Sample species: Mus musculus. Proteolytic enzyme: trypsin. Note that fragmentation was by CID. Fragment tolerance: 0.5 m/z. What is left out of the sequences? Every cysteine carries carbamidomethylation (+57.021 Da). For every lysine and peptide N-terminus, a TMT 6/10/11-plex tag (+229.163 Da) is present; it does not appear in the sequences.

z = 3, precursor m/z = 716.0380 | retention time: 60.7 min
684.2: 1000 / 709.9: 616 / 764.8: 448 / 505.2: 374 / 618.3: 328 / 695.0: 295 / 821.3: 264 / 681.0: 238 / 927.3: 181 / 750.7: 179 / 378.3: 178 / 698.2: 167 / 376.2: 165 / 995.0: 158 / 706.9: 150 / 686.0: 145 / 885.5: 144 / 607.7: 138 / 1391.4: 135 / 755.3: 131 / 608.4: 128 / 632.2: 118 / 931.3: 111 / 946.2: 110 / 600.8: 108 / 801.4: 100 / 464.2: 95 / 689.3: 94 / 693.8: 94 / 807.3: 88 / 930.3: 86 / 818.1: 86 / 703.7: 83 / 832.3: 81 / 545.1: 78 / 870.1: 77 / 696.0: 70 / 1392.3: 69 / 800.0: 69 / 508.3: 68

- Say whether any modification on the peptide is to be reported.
  No, none to report.

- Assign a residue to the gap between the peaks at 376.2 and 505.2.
  Observed 129.0, residue mass 129.0, matched to glutamate (E).

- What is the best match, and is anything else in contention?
  ESVSWQCLGDHLEK [0.99]

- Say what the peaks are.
  precursor-H2O+++ = 709.9 | b11++ = 764.8 | y2 = 505.2 | y3 = 618.3 | b12++ = 821.3 | y6 = 927.3 | y4++ = 378.3 | y1 = 376.2 | y13-H2O++ or b13++ = 885.5 | b10 = 1391.4 | y4 = 755.3 | b4 = 632.2 | b6 = 946.2 | y8++ = 600.8 | y11++ = 801.4 | y6++ = 464.2 | b3 = 545.1 | b10 iso1 = 1392.3

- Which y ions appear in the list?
  y1, y2, y3, y4, y6, y8 and y11.

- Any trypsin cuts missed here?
  No site was missed.